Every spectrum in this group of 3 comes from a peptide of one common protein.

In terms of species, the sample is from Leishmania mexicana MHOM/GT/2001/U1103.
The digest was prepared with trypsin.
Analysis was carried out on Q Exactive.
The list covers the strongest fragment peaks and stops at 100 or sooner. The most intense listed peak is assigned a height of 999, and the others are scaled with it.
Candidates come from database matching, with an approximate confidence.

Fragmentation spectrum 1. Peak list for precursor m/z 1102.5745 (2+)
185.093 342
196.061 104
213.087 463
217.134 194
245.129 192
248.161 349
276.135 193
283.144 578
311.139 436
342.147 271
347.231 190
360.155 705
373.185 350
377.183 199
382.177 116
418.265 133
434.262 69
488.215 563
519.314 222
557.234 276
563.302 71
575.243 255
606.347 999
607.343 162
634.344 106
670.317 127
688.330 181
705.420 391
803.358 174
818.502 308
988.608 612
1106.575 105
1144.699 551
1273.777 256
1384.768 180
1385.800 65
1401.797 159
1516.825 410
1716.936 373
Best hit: DPFQSLDQEGVGLLVSTAVTK [99%]
Peak assignments: y_2 (248.161), y_3 (347.231), y_4 (418.265), y_5 (519.314), y_6 (606.347), y_7 (705.420), y_8 (818.502), y_10 (988.608), y_12 (1144.699), y_14 (1401.797), y_15 (1516.825), y_17 (1716.936), b_2 (213.087), b_3 (360.155), b_4 (488.215), b_5 (575.243), b_6 (688.330), b_7 (803.358), y_14-NH3 (1384.768), b_3-H2O (342.147), b_5-H2O (557.234), b_6-H2O (670.317), a_2 (185.093), internal PF-CO (217.134), internal PF (245.129), internal FQ (276.135), internal PFQ (373.185)

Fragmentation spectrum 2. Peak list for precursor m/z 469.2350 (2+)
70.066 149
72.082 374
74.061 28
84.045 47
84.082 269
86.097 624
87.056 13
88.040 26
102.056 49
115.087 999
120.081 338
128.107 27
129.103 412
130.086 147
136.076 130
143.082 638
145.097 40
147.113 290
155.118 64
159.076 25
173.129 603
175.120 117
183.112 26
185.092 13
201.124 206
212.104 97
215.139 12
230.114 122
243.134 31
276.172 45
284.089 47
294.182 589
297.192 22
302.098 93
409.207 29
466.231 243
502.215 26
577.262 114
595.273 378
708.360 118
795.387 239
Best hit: AASLEGDFK [99%]
Peak assignments: y_1 (147.113), y_2 (294.182), y_3 (409.207), y_4 (466.231), y_5 (595.273), y_6 (708.360), y_7 (795.387), b_2 (143.082), b_3 (230.114), y_1-H2O (129.103), y_1-NH3 (130.086), y_2-H2O (276.172), y_5-H2O (577.262), b_3-H2O (212.104), a_2 (115.087), internal AS (159.076), internal SL-CO (173.129), internal SL-H2O (183.112), internal SL (201.124), internal LE-CO (215.139), internal LE (243.134), internal EGD-H2O (284.089), internal EGD (302.098), E-H2O immonium (84.045), K-NH3 immonium (84.082), L/I immonium (86.097), D immonium (88.040), E immonium (102.056), F immonium (120.081)

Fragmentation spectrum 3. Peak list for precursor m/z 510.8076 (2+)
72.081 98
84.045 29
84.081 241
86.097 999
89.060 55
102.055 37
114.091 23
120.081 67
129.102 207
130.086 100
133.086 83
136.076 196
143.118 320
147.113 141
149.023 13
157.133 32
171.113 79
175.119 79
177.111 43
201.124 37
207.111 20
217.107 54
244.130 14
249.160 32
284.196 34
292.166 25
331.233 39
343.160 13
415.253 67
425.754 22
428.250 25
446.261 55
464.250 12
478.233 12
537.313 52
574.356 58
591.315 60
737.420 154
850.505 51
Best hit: GLIYKDALK [99%]
Peak assignments: y_1 (147.113), y_3 (331.233), y_4 (446.261), y_5 (574.356), y_6 (737.420), y_7 (850.505), y_7++ (425.754), b_2 (171.113), b_3 (284.196), y_1-H2O (129.102), y_1-NH3 (130.086), y_4-H2O (428.250), a_2 (143.118), internal KD (244.130), internal YK (292.166), internal YKDA (478.233), K-NH3 immonium (84.081), L/I immonium (86.097), Y immonium (136.076)

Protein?
Pyruvate, phosphate dikinase (LMXM_11_1000, E9ANP4).

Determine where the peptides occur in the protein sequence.
GLIYKDALK (529-537), AASLEGDFK (540-548), DPFQSLDQEGVGLLVSTAVTK (823-843).

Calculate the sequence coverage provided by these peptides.
39/914 residues (4%).